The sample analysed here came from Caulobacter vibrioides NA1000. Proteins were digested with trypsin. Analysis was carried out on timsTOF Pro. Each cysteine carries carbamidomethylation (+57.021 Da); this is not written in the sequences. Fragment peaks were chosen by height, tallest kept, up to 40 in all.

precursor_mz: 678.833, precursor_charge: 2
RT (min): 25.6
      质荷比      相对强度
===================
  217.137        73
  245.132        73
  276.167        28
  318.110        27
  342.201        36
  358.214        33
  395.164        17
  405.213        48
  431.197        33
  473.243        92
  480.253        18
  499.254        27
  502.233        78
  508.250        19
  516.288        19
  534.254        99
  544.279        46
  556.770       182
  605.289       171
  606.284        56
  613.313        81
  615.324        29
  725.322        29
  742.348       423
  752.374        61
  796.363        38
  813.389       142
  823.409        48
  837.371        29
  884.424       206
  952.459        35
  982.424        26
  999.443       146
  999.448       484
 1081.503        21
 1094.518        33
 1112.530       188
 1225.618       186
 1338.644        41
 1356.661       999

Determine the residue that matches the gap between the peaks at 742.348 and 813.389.
Gap of 71.041 observed, consistent with residue mass 71.037 for alanine (A).

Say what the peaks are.
276.167 y2 +TR, 405.213 y3 +E, 534.254 y4 +E, 605.289 y5 +A, 742.348 y6 +H, 813.389 y7 +A, 884.424 y8 +A, 999.448 y9 +D, 1112.530 y10 +I, 556.770 y10^2, 1225.618 y11 +L, 613.313 y11^2, 245.132 b2 +ML, 358.214 b3 +I, 473.243 b4 +D, 544.279 b5 +A, 615.324 b6 +A, 752.374 b7 +H, 823.409 b8 +A, 952.459 b9 +E, 1081.503 b10 +E, 725.322 y6-NH3, 796.363 y7-NH3, 982.424 y9-NH3, 1094.518 y10-H2O, 217.137 a2, 516.288 a5, 1356.661 p, 342.201 int LID

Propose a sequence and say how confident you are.
- MLIDAAHAEETR [99%]

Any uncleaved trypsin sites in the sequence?
Zero missed sites.

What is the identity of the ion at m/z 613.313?
You are looking at y11^2 at m/z 613.313, which corresponds to the last 11 residues (LIDAAHAEETR), charge 2+.

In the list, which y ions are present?
y2, y3, y4, y5, y6, y7, y8, y9, y10 and y11.